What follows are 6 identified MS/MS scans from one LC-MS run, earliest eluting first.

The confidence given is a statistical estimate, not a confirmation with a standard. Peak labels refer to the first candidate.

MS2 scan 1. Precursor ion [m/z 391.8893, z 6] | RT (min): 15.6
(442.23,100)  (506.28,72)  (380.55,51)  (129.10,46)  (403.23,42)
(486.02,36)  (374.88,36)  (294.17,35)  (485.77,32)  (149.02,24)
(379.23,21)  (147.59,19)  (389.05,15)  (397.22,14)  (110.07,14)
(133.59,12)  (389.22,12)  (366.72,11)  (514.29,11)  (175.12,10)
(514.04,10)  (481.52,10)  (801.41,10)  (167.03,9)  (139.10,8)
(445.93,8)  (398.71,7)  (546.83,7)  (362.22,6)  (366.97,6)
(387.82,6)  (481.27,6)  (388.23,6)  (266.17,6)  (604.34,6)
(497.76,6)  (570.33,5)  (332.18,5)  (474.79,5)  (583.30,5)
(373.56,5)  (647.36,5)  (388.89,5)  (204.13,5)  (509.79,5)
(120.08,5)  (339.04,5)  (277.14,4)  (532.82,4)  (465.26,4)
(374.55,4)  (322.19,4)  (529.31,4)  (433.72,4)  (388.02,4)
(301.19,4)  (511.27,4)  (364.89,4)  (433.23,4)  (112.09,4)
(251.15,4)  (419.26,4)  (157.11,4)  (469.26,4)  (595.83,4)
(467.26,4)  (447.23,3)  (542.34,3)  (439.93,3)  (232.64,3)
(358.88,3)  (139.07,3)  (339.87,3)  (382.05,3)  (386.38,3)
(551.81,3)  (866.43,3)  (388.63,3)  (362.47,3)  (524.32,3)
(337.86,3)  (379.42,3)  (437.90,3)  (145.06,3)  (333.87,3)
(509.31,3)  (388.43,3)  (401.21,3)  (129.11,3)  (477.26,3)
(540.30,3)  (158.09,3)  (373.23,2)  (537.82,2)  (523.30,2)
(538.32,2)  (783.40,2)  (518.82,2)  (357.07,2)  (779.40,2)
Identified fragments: {"175.12": "y1+", "322.19": "y2+", "469.26": "y3+", "583.30": "y4+", "398.71": "y6++", "442.23": "y7++", "506.28": "y8++", "337.86": "y8+++", "570.33": "y9++", "380.55": "y9+++", "437.90": "y11+++", "647.36": "y17+++", "294.17": "b2+", "147.59": "b2++", "204.13": "b3++", "232.64": "b4++", "474.79": "b8++", "546.83": "b10++", "364.89": "b10+++", "604.34": "b11++", "403.23": "b11+++", "445.93": "b12+++", "157.11": "y1-H2O+", "158.09": "y1-NH3+", "779.40": "y6-NH3+", "866.43": "y7-NH3+", "433.23": "y7-H2O++", "433.72": "y7-NH3++", "497.76": "y8-NH3++", "277.14": "b2-NH3+", "139.07": "b2-NH3++", "509.31": "b9-H2O++", "509.79": "b9-NH3++", "537.82": "b10-H2O++", "538.32": "b10-NH3++", "595.83": "b11-NH3++", "129.11": "a1+", "266.17": "a2+", "388.89": "precursor-H2O^6", "389.05": "precursor-NH3^6", "145.06": "int SG", "251.15": "int HL", "110.07": "immonium H", "112.09": "immonium R-NH3", "120.08": "immonium F", "389.22": "precursor-NH3^6 13C"}
Matches:
- RHLGVRTKSGDKKSGRNFFR	almost certain
PTMs: none; Backbone bonds with an ion: 14 of 19

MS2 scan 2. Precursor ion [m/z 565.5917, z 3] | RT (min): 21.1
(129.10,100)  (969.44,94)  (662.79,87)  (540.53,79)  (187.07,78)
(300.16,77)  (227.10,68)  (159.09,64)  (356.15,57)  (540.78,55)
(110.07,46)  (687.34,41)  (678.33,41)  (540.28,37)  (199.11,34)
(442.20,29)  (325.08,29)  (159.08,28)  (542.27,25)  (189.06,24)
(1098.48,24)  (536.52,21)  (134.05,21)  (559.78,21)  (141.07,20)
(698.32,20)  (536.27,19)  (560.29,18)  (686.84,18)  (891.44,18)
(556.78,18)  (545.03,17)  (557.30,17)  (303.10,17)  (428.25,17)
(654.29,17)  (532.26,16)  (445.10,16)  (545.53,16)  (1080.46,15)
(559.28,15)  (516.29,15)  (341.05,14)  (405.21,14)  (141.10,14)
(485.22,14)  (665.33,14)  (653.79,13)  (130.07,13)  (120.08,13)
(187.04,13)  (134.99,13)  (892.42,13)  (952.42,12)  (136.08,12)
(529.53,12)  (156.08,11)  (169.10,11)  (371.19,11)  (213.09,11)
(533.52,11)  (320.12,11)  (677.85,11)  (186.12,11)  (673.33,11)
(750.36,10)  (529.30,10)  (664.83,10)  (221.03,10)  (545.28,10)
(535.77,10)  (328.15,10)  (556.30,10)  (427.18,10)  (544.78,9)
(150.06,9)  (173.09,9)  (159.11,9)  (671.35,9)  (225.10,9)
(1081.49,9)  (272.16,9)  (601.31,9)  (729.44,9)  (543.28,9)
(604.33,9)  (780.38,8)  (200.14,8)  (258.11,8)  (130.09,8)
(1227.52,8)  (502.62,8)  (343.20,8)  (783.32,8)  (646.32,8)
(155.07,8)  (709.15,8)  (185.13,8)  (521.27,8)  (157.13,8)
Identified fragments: {"405.21": "y4+", "542.27": "y5+", "969.44": "y9+", "485.22": "y9++", "1098.48": "y10+", "1227.52": "y11+", "662.79": "y12++", "698.32": "y13++", "187.07": "b2+", "300.16": "b3+", "371.19": "b4+", "952.42": "y9-NH3+", "653.79": "y12-H2O++", "654.29": "y12-NH3++", "159.08": "a2+", "272.16": "a3+", "343.20": "a4+", "356.15": "int PEE", "427.18": "int APEE", "442.20": "int EPSQ", "110.07": "immonium H"}
Matches:
- GELAPEEPSQDHGKNS	almost certain
PTMs: none; Backbone bonds with an ion: 8 of 15

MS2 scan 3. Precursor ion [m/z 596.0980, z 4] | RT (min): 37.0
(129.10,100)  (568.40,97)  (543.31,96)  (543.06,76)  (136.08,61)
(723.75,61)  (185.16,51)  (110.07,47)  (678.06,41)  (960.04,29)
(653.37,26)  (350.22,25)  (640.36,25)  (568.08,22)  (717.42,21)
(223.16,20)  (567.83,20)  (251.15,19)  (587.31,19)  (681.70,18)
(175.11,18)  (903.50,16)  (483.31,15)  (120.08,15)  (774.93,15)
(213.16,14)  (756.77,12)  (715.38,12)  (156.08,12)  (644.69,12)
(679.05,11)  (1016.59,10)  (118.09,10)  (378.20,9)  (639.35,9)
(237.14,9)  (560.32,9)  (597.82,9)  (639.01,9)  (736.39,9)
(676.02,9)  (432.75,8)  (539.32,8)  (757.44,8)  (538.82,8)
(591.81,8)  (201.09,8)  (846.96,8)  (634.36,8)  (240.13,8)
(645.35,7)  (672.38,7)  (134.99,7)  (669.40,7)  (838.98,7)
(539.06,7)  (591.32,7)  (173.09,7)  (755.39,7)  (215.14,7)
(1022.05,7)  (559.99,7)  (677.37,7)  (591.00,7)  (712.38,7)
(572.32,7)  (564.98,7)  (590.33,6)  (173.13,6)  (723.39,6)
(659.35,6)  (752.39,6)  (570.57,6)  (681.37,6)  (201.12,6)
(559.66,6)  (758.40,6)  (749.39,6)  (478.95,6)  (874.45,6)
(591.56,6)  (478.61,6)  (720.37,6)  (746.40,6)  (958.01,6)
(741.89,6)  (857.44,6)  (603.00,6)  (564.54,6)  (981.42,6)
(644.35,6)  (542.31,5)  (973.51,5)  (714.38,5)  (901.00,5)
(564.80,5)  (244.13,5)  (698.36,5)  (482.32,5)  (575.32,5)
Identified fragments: {"653.37": "y11++", "717.42": "y12++", "478.61": "y12+++", "774.93": "y13++", "838.98": "y14++", "559.66": "y14+++", "903.50": "y15++", "960.04": "y16++", "640.36": "y16+++", "1016.59": "y17++", "678.06": "y17+++", "723.75": "y18+++", "543.06": "y18++++", "756.77": "y19+++", "567.83": "y19++++", "213.16": "b2+", "350.22": "b3+", "538.82": "b9++", "185.16": "a2+", "110.07": "immonium H", "478.95": "y12+++ 13C", "539.32": "b9++ 13C", "543.31": "y18++++ 13C", "559.99": "y14+++ 13C", "560.32": "y14+++ 13C2", "568.08": "y19++++ 13C"}
Matches:
- IVHIIEKDKITTRTLKARMD	highly likely
PTMs: none; Backbone bonds with an ion: 9 of 19

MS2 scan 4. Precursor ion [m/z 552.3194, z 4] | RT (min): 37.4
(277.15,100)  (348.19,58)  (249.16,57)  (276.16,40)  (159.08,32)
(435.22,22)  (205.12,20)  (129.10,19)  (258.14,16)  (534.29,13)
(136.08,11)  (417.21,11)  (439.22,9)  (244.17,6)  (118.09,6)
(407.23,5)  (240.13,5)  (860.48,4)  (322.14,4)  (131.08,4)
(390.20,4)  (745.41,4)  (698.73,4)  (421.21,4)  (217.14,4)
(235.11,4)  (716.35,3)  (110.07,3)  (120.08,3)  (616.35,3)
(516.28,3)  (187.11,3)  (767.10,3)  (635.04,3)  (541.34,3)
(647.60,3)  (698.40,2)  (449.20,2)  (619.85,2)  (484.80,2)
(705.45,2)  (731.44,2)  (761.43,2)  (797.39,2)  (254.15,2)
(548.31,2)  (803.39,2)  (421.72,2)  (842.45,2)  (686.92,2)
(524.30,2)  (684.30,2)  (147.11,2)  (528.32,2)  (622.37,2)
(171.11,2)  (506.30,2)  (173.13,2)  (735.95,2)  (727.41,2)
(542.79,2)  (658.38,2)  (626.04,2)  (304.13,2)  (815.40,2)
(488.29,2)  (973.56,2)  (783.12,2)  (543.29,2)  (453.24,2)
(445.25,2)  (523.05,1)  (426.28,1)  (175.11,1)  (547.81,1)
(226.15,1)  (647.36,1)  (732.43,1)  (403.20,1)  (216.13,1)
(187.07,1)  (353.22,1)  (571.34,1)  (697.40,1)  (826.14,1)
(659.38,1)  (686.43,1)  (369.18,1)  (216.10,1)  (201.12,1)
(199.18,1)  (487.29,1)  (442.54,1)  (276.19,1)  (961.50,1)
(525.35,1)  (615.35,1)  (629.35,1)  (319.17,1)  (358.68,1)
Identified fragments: {"118.09": "y1+", "175.11": "y2+", "684.30": "y6+", "797.39": "y7+", "619.85": "y11++", "698.40": "y19+++", "171.11": "b2+", "727.41": "b7+", "484.80": "b9++", "541.34": "b10++", "705.45": "b13++", "635.04": "b17+++", "547.81": "precursor-H2O++++", "110.07": "immonium H"}
Matches:
- LGEKGKNIKIISKIENHEGV	highly likely
PTMs: none; Backbone bonds with an ion: 10 of 19

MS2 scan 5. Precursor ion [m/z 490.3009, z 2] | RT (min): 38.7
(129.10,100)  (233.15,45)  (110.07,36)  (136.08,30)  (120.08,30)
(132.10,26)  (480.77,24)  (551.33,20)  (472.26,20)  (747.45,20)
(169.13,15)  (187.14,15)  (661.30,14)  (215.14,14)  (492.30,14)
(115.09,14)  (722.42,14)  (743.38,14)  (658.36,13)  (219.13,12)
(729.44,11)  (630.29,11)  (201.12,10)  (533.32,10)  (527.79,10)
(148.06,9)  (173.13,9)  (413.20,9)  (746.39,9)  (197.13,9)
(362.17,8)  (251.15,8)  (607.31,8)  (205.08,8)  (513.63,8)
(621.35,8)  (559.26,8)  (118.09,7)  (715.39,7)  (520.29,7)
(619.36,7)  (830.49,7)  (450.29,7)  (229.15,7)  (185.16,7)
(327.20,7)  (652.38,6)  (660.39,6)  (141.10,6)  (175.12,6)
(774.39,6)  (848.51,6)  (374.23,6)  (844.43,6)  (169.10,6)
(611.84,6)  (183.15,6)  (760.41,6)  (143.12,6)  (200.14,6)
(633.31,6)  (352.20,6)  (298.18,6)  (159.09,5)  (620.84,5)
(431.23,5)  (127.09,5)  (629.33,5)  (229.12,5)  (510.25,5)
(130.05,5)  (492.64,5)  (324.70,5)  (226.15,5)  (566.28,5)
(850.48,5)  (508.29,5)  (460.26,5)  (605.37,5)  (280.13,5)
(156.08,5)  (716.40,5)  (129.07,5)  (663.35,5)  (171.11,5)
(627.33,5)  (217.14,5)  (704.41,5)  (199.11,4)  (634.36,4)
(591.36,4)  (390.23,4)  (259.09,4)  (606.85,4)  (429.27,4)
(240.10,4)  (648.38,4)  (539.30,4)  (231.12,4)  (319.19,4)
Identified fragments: {"132.10": "y1+", "233.15": "y2+", "429.27": "y4+", "200.14": "b2+", "450.29": "b4+", "551.33": "b5+", "648.38": "b6+", "324.70": "b6++", "747.45": "b7+", "374.23": "b7++", "215.14": "y2-H2O+", "319.19": "b3-H2O+", "533.32": "b5-H2O+", "729.44": "b7-H2O+", "830.49": "b8-H2O+", "298.18": "int TPV", "352.20": "int HLT", "110.07": "immonium H"}
Matches:
- AKHLTPVTL	almost certain
PTMs: none; Backbone bonds with an ion: 6 of 8

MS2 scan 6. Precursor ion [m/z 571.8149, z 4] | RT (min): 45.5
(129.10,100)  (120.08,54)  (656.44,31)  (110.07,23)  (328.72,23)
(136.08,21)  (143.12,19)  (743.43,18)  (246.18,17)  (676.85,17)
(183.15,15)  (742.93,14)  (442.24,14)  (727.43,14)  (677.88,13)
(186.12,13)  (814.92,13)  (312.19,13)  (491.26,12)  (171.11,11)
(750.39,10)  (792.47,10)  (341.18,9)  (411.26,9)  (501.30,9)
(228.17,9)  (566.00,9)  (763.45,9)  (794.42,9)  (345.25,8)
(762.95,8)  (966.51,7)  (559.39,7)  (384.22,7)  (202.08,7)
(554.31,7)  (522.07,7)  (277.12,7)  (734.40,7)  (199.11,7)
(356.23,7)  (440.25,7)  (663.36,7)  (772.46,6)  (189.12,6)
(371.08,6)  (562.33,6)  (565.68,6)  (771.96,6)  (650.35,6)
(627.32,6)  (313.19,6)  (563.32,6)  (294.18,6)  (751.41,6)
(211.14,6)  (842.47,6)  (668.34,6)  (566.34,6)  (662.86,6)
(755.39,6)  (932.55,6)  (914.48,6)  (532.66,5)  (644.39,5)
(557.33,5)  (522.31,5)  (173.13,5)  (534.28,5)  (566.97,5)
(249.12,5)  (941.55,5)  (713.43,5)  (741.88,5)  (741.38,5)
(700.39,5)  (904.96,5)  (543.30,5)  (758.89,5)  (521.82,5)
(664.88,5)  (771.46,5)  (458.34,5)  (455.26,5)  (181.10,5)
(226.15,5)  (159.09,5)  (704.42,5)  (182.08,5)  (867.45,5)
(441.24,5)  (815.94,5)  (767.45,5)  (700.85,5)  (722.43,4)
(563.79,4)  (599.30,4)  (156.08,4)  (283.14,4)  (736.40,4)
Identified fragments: {"246.18": "y2+", "345.25": "y3+", "173.13": "y3++", "458.34": "y4+", "559.39": "y5+", "656.44": "y6+", "328.72": "y6++", "932.55": "y8+", "202.08": "b2+", "755.39": "b7+", "627.32": "b12++", "676.85": "b13++", "750.39": "b14++", "814.92": "b15++", "228.17": "y2-H2O+", "668.34": "b13-NH3++", "741.38": "b14-H2O++", "741.88": "b14-NH3++", "904.96": "b17-H2O++", "294.18": "int PTI-H2O", "312.19": "int PTI", "411.26": "int PTIV", "441.24": "int EPTI", "442.24": "int NKQA", "120.08": "immonium F"}
Matches:
- SNGKPRDNKQAGVFEPTIVKV	almost certain
PTMs: none; Backbone bonds with an ion: 10 of 20

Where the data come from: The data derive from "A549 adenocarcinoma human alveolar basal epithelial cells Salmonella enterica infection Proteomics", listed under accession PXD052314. Species listed for the study: Escherichia coli and Homo sapiens. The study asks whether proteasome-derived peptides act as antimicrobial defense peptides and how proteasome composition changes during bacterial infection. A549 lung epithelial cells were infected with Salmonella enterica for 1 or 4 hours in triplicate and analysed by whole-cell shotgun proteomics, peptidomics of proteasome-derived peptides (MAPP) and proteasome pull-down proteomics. A549 cells infected with Salmonella enterica; MAPP proteasome-peptide isolation, proteasome pull-down and whole-cell extract; trypsin digestion for shotgun; label-free LC-MS/MS on Orbitrap Exploris 480. The sample: strain: A549; material: cells. Enzyme field: none; sample not digested. Fragmentation by HCD; spectra measured on Orbitrap Exploris 480.